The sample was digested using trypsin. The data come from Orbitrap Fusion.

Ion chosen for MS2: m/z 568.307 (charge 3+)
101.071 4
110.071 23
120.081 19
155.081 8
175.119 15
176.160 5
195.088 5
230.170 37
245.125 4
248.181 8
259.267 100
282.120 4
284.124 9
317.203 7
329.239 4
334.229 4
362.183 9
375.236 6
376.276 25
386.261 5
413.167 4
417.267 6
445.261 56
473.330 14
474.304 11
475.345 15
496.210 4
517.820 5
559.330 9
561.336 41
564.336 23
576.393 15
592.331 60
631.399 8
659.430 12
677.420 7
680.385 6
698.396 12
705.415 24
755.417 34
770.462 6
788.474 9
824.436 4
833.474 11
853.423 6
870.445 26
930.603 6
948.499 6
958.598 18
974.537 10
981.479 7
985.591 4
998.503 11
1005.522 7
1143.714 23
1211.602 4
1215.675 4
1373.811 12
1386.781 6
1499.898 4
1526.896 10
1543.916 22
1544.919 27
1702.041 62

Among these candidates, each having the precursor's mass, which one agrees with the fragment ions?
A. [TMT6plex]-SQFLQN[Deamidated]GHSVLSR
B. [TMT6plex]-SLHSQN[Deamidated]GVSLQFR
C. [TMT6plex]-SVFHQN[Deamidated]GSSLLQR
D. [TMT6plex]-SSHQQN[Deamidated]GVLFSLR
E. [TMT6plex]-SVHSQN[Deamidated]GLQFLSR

The answer is A. b and y ion matches: 15 for A, 2 for B, 2 for C, 3 for D and 3 for E.

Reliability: high, 99%
Ion assignments:
- 101.071: Imm-Q
- 110.071: Imm-H
- 120.081: Imm-F
- 175.119: y1
- 195.088: int GH
- 230.170: cleaved tag
- 245.125: y2-NH3
- 282.120: int GHS
- 317.203: b1
- 375.236: y3
- 417.267: a2
- 445.261: b2
- 474.304: y4
- 561.336: y5
- 564.336: a3
- 592.331: b3
- 677.420: a4
- 680.385: y6-H2O
- 698.396: y6
- 705.415: b4
- 755.417: y7
- 833.474: b5
- 853.423: y8-NH3
- 870.445: y8
- 948.499: b6
- 981.479: y9-NH3
- 998.503: y9
- 1005.522: b7
- 1211.602: b9-H2O